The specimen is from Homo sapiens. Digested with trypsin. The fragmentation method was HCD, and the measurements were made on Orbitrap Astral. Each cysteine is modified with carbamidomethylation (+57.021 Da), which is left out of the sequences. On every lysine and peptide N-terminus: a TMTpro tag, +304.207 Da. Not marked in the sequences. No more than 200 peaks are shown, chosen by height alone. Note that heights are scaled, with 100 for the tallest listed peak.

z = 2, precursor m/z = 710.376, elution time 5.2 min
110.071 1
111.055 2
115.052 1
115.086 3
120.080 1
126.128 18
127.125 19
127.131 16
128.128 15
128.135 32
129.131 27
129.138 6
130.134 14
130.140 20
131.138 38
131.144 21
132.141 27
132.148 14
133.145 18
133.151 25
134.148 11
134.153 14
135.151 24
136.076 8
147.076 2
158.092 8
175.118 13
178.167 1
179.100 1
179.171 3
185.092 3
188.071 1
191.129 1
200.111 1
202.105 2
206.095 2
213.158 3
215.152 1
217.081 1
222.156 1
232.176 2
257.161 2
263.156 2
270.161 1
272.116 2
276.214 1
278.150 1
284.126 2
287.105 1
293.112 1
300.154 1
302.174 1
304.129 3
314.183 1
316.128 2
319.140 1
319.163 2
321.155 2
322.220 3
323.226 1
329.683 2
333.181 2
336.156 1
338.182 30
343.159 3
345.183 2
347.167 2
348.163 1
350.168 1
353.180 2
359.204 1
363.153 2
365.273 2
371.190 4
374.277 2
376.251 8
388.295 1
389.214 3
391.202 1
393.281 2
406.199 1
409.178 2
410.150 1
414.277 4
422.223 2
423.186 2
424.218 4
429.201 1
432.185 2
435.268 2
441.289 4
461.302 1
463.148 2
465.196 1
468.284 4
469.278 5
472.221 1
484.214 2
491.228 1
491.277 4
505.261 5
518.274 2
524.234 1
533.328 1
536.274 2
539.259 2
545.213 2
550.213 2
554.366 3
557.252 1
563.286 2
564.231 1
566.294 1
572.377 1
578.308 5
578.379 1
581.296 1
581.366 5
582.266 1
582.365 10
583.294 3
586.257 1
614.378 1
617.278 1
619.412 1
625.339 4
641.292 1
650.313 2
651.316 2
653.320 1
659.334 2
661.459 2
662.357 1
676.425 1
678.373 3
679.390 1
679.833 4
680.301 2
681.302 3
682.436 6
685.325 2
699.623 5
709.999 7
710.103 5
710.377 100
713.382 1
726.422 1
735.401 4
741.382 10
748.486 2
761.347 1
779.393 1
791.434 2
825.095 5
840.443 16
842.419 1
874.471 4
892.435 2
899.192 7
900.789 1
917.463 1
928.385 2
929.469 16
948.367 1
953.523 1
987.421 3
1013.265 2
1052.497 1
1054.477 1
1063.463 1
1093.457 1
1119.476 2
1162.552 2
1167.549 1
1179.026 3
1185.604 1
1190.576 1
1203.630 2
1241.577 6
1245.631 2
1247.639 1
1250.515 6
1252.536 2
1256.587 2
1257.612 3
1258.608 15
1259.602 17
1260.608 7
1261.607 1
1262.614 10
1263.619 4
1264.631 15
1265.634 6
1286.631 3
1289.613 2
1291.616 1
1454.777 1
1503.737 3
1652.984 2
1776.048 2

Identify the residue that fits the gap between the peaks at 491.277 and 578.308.
A residue mass of 87.032, that of serine (S), matches the observed gap of 87.031.

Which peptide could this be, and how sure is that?
ADSYVLEYR, firm, 99%

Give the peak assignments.
y(1) 175.12, y(2) 338.18, y(7) 929.47, b(1) 376.25, b(2) 491.28, b(3) 578.31, b(4) 741.38, b(5) 840.44, b(6) 953.52, b(8) 1245.63, y(1)-NH3 158.09, y(2)-NH3 321.16, y(4)-NH3 563.29, y(5)-NH3 662.36, a(4) 713.38, prec^2+ 710.38, internal-SYV 350.17, internal-LEY 406.20, internal-DSYV 465.20, internal-YVLE 505.26, imm(Y) 136.08, reporter ion 126.13, reporter ion 127.13, reporter ion 127.13, reporter ion 128.13, reporter ion 128.14, reporter ion 129.13, reporter ion 129.14, reporter ion 130.13, reporter ion 130.14, reporter ion 131.14, reporter ion 131.14, reporter ion 132.14, reporter ion 132.15, reporter ion 133.15, reporter ion 133.15, reporter ion 134.15, reporter ion 134.15, reporter ion 135.15

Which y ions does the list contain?
y1, y2 and y7.

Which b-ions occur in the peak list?
b1, b2, b3, b4, b5, b6 and b8.

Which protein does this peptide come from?
E3 ubiquitin-protein ligase TRIM36 (TRIM36, Q9NQ86), residues 445 to 453.